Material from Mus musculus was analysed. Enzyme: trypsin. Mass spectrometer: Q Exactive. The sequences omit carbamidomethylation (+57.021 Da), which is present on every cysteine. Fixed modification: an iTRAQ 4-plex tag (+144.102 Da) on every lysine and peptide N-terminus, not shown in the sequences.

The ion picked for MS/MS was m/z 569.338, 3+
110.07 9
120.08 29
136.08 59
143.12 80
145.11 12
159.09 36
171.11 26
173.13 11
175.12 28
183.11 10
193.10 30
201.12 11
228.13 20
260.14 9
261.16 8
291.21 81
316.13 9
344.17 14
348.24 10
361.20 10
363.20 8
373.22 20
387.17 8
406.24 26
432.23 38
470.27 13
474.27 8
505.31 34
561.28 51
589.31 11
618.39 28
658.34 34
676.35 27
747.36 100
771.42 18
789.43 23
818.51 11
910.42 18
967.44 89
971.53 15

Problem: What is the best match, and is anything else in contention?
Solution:
- M[Oxidation]SPLSIVTVLVDK	firm, 99%

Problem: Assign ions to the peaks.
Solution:
291.21: y1+
658.34: b5-H2O+
505.31: y3+
618.39: y4+
676.35: b5+
406.24: y2+
789.43: b6+
771.42: b6-H2O+
971.53: b8-H2O+
145.11: tag ion
818.51: y6+
589.31: b4+